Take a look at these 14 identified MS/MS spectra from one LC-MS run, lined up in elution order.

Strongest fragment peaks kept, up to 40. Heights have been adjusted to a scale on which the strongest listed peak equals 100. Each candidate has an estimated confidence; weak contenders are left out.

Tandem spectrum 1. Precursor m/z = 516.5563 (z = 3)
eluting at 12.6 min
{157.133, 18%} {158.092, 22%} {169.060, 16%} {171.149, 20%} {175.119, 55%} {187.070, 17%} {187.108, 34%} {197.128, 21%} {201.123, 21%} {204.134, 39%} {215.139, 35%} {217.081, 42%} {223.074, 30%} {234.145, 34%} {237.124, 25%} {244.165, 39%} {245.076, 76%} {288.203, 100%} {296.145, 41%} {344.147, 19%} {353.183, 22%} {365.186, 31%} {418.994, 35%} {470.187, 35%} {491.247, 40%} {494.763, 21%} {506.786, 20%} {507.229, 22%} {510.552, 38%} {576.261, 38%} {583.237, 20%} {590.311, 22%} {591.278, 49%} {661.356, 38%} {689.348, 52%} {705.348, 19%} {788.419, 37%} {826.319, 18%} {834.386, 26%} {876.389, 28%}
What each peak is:
234.15: y2 +SK
365.19: y3 +M
591.28: y5 +PE
296.15: y5(2+)
876.39: y8 +GNN
507.23: y9(2+) +H
169.06: b2-NH3
826.32: b8-NH3
470.19: b9-H2O(2+)
583.24: b11-H2O(2+)
158.09: a2
510.55: precursor-H2O(3+)
Top hit: QGGEYHGNNPEMSK
Conf.: strong
Not ruled out: nothing close
Mass error: +0.0 ppm | Share of listed intensity explained: 27% | Residues whose order the peaks leave open: Q1-Y5, G7-N9, P10-E11, S13-K14

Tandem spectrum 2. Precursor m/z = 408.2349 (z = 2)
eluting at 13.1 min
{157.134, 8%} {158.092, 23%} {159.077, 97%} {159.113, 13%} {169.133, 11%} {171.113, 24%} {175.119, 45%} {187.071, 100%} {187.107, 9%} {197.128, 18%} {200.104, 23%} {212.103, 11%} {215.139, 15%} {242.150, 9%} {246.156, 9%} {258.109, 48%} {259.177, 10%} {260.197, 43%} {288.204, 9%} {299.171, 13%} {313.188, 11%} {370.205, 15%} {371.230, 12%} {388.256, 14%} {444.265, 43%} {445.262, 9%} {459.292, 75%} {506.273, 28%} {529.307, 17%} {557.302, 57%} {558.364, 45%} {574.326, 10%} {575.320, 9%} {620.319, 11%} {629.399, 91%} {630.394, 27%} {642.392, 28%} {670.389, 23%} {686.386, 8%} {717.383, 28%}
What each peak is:
260.20: y2 +LK
388.26: y3 +Q
459.29: y4 +A
558.36: y5 +V
629.40: y6 +A
187.07: b2 +GE
258.11: b3 +A
371.23: y3-NH3
159.08: a2
171.11: internal AV
200.10: internal AQ
242.15: internal QL
299.17: internal VAQ
313.19: internal AQL
370.21: internal AVAQ
Top hit: GEAVAQLK
Conf.: very strong
Not ruled out: nothing close
Mass error: +0.5 ppm | Share of listed intensity explained: 56% | Residues whose order the peaks leave open: G1-E2, L7-K8

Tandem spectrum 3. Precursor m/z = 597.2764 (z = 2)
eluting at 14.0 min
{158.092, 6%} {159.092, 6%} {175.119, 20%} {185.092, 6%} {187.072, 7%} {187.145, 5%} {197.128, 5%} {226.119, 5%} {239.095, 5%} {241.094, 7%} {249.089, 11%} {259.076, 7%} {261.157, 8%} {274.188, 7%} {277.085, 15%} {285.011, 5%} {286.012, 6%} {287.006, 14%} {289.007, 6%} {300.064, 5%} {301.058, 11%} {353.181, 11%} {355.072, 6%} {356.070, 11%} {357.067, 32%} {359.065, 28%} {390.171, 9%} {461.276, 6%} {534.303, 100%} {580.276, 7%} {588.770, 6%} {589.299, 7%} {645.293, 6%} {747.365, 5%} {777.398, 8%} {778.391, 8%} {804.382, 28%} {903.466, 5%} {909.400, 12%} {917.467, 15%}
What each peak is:
261.16: y2 +NK
461.28: y4 +SL
747.37: y7 +GND
804.38: y8 +G
917.47: y9 +L
277.09: b2 +M(+15.99)E
390.17: b3 +L
259.08: b2-H2O
249.09: a2
588.77: precursor-NH3(2+)
Top hit: M(+15.99)ELGGNDSLNK
Conf.: very strong
Not ruled out: nothing close
Mass error: -1.0 ppm | Share of listed intensity explained: 23% | Residues whose order the peaks leave open: M1-E2, G5-D7, S8-L9, N10-K11

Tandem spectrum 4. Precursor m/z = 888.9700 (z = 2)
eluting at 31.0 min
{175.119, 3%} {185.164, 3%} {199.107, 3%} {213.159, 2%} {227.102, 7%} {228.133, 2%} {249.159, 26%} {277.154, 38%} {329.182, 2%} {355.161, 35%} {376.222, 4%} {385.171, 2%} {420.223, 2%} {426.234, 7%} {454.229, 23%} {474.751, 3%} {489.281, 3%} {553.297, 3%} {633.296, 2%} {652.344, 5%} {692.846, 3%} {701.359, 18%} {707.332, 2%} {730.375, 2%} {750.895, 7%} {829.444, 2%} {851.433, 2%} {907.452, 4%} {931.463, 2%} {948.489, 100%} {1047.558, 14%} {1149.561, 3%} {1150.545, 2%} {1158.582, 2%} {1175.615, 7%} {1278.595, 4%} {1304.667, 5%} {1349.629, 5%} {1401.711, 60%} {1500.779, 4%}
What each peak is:
175.12: y1 +R
489.28: y5
652.34: y6 +Y
851.43: y8 +AQ
948.49: y9 +P
474.75: y9(2+)
1047.56: y10 +V
1175.62: y11 +Q
1304.67: y12 +E
1401.71: y13 +P
701.36: y13(2+)
1500.78: y14 +V
750.90: y14(2+)
277.15: b2 +YI
376.22: b3 +V
730.38: b6 +PEQ
829.44: b7 +V
931.46: y9-NH3
1158.58: y11-NH3
692.85: y13-NH3(2+)
249.16: a2
185.16: internal IV-CO
199.11: internal PE-CO
213.16: internal IV
227.10: internal PE
228.13: internal QV
355.16: internal PEQ
454.23: internal VPEQ
Top hit: YIVPEQVPAQYGGLSR
Conf.: very strong
Not ruled out: nothing close
Mass error: +2.7 ppm | Share of listed intensity explained: 91% | Residues whose order the peaks leave open: Y1-I2, A9-Q10, G12-S15
Probable second peptide in the scan: VSAGLAENQSLSEAWSK (2+), giving y3 420.22, y6 707.33, y8 907.45, y11 1278.60, y12 1349.63

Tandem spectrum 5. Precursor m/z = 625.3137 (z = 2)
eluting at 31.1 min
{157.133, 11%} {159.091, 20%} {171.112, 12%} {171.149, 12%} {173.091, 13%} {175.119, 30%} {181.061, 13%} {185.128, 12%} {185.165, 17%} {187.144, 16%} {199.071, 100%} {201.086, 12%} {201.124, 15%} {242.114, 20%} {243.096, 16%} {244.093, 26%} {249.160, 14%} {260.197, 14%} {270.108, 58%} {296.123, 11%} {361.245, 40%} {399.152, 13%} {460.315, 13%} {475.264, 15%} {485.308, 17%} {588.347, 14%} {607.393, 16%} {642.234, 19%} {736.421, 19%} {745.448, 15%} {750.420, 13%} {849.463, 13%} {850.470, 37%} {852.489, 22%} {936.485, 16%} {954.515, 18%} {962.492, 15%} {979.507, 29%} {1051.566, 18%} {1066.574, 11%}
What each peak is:
175.12: y1 +R
475.26: y4 +ATQ
588.35: y5 +L
849.46: y7 +NF
936.49: y8 +S
243.10: b2 +(+42.01)-AE
296.12: b3-H2O
Top hit: (+42.01)-AEASNFLATQR
Conf.: strong
Not ruled out: nothing close
Mass error: +2.4 ppm | Share of listed intensity explained: 14% | Residues whose order the peaks leave open: A1-E2, N5-F6, A8-Q10

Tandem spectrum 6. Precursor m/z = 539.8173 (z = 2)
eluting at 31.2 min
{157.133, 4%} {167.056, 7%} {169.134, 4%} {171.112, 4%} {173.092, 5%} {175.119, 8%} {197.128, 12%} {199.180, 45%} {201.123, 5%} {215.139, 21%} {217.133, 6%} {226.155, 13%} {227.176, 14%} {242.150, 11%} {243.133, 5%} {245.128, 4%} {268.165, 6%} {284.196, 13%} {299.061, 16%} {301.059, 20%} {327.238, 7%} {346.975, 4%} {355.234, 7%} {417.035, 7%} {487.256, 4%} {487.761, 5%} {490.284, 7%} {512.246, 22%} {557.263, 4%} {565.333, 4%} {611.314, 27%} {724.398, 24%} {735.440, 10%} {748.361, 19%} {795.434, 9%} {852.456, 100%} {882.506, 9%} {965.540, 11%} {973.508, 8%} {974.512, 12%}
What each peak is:
565.33: y5
735.44: y7 +AV
882.51: y8 +F
490.28: y9(2+) +P
197.13: b2 +VP
169.13: a2
Top hit: VPFAVVGVYK
Conf.: strong
Not ruled out: nothing close
Mass error: -2.1 ppm | Share of listed intensity explained: 9% | Residues whose order the peaks leave open: A4-V5, V6-K10

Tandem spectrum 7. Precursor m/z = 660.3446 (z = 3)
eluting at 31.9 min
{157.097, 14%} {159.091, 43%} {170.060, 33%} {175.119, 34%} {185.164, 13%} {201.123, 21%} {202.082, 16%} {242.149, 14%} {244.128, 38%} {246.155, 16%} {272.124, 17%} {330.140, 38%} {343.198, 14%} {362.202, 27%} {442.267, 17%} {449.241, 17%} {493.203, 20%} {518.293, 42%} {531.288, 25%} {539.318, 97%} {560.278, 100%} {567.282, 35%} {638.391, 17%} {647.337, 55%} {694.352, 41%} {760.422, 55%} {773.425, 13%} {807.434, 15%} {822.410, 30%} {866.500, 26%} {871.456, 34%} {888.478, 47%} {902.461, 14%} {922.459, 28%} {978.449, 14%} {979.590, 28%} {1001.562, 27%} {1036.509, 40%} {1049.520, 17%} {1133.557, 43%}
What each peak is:
362.20: y3 +NTK
518.29: y5 +GV
647.34: y6 +E
760.42: y7 +I
888.48: y8 +Q
1001.56: y9 +I
202.08: b2 +SN
330.14: b3 +Q
493.20: b4 +Y
978.45: b9
871.46: y8-NH3
442.27: internal SLIQ
Top hit: SNQYPSTSLIQIEGVNTK
Conf.: strong
Not ruled out: nothing close
Mass error: +5.7 ppm | Share of listed intensity explained: 32% | Residues whose order the peaks leave open: S1-N2, P5-L9, G14-V15, N16-K18
Probable second peptide in the scan: WPNDLYLQDR (2+), giving y1 175.12, y4 531.29, y5 694.35, y6 807.43, y7 922.46, y8 1036.51, y9 1133.56

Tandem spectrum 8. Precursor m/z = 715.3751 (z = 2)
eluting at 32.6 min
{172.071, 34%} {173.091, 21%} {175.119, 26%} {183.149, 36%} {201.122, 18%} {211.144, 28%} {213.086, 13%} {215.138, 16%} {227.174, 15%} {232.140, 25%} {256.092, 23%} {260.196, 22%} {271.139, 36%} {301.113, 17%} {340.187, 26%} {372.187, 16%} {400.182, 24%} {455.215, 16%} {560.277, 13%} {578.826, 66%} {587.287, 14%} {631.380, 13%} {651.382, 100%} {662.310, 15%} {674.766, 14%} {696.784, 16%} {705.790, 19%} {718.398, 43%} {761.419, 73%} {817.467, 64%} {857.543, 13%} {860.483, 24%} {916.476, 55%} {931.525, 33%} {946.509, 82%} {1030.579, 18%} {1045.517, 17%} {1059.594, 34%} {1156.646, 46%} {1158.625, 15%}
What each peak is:
718.40: y6
817.47: y7 +V
946.51: y8 +E
1059.59: y9 +L
1156.65: y10 +P
578.83: y10(2+)
256.09: b3-H2O
340.19: internal PLE
455.22: internal DPLE
Top hit: ASDPLEVEETLVK
Conf.: strong
Not ruled out: nothing close
Mass error: +0.6 ppm | Share of listed intensity explained: 33% | Residues whose order the peaks leave open: A1-D3, E8-K13

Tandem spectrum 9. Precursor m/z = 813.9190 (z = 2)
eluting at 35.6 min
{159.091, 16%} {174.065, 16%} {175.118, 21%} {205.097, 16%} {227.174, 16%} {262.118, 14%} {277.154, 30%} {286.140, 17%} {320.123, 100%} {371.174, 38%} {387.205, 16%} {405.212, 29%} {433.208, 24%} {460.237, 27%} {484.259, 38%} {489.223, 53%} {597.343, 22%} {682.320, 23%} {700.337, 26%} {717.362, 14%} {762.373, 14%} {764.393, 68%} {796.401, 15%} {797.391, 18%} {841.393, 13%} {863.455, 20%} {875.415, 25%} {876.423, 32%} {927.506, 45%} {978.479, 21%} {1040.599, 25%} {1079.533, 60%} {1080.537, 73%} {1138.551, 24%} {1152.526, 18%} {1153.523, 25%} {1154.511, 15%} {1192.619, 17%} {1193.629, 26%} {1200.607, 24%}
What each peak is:
175.12: y1 +R
717.36: y6
927.51: y8 +IP
1040.60: y9 +L
1200.61: y10 +C(+57.02)
700.34: b6
797.39: y7-NH3
682.32: b6-H2O
286.14: a3
Top hit: DTPLC(+57.02)LIPPPQGYR
Conf.: strong
Not ruled out: nothing close
Mass error: -0.1 ppm | Share of listed intensity explained: 19% | Residues whose order the peaks leave open: D1-L4, I7-P8, P9-Y13

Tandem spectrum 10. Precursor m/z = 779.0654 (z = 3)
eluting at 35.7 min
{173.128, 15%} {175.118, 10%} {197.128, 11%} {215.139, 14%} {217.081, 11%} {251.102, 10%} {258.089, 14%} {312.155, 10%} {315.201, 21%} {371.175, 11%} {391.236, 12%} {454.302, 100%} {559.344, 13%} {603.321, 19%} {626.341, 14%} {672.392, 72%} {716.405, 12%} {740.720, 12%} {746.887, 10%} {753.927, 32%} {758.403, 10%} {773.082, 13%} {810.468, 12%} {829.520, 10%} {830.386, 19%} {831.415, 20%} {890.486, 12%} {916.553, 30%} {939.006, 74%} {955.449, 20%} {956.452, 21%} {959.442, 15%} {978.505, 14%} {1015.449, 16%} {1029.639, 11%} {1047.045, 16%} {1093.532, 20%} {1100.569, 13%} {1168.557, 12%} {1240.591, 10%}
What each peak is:
454.30: y4
829.52: y7 +YLV
916.55: y8 +S
1029.64: y9 +I
740.72: y20(3+)
Top hit: DSEEGKNPASYQISYLVPPIK
Conf.: strong
Not ruled out: nothing close
Mass error: +0.0 ppm | Share of listed intensity explained: 21% | Residues whose order the peaks leave open: S2-Q12, Y15-V17, P18-K21

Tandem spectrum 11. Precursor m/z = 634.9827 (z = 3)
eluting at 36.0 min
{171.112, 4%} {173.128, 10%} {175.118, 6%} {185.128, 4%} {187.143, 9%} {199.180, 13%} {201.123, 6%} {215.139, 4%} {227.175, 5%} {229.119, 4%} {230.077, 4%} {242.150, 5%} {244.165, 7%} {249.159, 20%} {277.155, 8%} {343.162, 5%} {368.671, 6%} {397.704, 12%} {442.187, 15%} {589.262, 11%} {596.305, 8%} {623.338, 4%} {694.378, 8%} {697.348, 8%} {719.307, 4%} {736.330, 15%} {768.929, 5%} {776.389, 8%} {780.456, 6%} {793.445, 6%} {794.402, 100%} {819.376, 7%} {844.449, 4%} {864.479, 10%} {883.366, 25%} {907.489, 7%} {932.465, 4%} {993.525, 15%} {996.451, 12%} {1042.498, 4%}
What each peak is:
596.31: y6
697.35: y7 +T
794.40: y8 +P
397.70: y8(2+)
907.49: y9 +L
185.13: b2 +LA
589.26: b5 +M(+15.99)QE
736.33: b6 +F
883.37: b7 +M(+15.99)
996.45: b8 +I
277.16: y2-NH3
776.39: y8-H2O
719.31: b6-NH3
199.18: internal IL-CO
227.18: internal IL
Top hit: LAM(+15.99)QEFM(+15.99)ILPTGASSFK
Conf.: very strong
Not ruled out: nothing close
Mass error: -0.2 ppm | Share of listed intensity explained: 57% | Residues whose order the peaks leave open: L1-A2, M3-E5, G12-K17

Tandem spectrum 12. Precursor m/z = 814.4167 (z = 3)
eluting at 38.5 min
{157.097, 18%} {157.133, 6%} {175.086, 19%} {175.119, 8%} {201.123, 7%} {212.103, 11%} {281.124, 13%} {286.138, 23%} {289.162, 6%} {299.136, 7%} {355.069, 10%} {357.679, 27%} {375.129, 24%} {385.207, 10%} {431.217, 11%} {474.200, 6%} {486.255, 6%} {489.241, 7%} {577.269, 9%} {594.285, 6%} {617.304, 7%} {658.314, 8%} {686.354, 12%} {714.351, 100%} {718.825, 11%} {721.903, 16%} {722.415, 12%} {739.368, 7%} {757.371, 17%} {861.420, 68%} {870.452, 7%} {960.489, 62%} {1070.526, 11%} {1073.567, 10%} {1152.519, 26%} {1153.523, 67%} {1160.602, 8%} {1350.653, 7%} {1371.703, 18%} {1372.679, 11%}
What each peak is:
175.12: y1 +R
289.16: y2 +N
489.24: y4 +AE
617.30: y5 +Q
714.35: y6 +P
357.68: y6(2+)
861.42: y7 +F
431.22: y7(2+)
960.49: y8 +V
1073.57: y9 +I
1160.60: y10 +S
1371.70: y12 +PN
686.35: y12(2+)
157.10: b2 +GV
286.14: b3 +E
385.21: b4 +V
486.26: b5 +T
757.37: b8 +DGV
870.45: b9 +I
1070.53: b11 +EA
739.37: b8-H2O
1350.65: b14-H2O
201.12: internal VT
212.10: internal PN
281.12: internal PNS-H2O
299.14: internal PNS
Top hit: GVEVTDGVIEAPNSIVFPQAENR
Conf.: very strong
Not ruled out: nothing close
Mass error: +2.0 ppm | Share of listed intensity explained: 68% | Residues whose order the peaks leave open: G1-V2, D6-V8, E10-A11, P12-N13, A20-E21

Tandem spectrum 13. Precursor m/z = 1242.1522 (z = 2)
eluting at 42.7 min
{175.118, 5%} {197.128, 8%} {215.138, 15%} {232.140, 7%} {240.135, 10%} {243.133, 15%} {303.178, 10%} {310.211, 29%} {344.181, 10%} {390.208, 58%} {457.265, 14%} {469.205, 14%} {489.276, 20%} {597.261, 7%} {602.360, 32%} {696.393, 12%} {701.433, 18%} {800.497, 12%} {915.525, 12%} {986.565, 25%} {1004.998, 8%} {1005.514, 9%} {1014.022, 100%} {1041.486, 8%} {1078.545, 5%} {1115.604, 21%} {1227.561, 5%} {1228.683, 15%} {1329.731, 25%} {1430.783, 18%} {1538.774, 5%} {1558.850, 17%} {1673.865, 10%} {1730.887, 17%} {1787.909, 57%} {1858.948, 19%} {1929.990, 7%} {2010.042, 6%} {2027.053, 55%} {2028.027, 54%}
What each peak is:
175.12: y1 +R
232.14: y2 +G
303.18: y3 +A
390.21: y4 +S
489.28: y5 +V
602.36: y6 +L
701.43: y7 +V
800.50: y8 +V
915.53: y9 +D
986.57: y10 +A
1115.60: y11 +E
1228.68: y12 +L
1329.73: y13 +T
1430.78: y14 +T
1558.85: y15 +Q
1673.87: y16 +D
1730.89: y17 +G
1787.91: y18 +G
1858.95: y19 +A
1929.99: y20 +A
2027.05: y21 +P
1014.02: y21(2+)
1078.55: y22(2+) +E
215.14: b2 +LT
457.27: b4 +LE
696.39: b7 +PAA
1005.51: y21-NH3(2+)
197.13: b2-H2O
310.21: b3-H2O
240.14: internal PAA
243.13: internal LE
344.18: internal TLE
469.21: internal PAAGGD
Top hit: LTLEPAAGGDQTTLEADVVLVSAGR
Conf.: very strong
Not ruled out: nothing close
Mass error: -0.7 ppm | Share of listed intensity explained: 88% | Residues whose order the peaks leave open: L1-T2

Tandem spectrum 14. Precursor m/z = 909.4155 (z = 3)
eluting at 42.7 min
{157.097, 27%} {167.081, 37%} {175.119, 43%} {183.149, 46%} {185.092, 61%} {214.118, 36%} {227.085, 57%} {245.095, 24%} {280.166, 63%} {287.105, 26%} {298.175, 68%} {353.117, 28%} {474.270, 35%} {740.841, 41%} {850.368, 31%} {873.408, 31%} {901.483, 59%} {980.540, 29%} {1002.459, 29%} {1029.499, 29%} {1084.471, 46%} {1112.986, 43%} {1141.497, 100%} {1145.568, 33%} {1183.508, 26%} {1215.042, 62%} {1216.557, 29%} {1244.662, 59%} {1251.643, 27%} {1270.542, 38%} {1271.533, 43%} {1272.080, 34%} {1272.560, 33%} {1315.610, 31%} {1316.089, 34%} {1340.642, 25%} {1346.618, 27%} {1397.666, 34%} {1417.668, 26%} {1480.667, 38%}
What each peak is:
175.12: y1 +R
873.41: y7
1002.46: y8 +E
1346.62: y11 +SEK
1084.47: y18(2+)
1112.99: y19(2+) +G
1141.50: y20(2+) +G
1215.04: y21(2+) +F
185.09: b2 +PS
298.18: b3 +L
167.08: b2-H2O
280.17: b3-H2O
157.10: a2
Top hit: PSLFGGPMTTFEDSEKESEYGYVR
Conf.: strong
Not ruled out: nothing close
Mass error: +1.1 ppm | Share of listed intensity explained: 40% | Residues whose order the peaks leave open: P1-S2, P7-D13, S14-K16, S18-V23

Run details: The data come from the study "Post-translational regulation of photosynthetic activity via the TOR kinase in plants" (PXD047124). Sample species: Nicotiana benthamiana. The study asks how TOR kinase regulates the chloroplast ppGpp synthase RSH3. Proteomic runs in Nicotiana benthamiana leaves test proximity labelling of proteins by TurboID-LST8 against a TurboID-YFP control (with or without co-expressed RSH3-GFP, 30 min or 2 h biotin). They also map phosphosites on immunoprecipitated RSH3 N-terminal region-GFP after TOR inhibition with AZD-8055 or a mock control. Recorded for this sample: material: leaf; treatment: biotin labelling; time: 2 h; extract: streptavidin enrichment of biotinylated proteins. The proteins were cleaved with trypsin. Fragmentation by HCD; spectra measured on Q Exactive.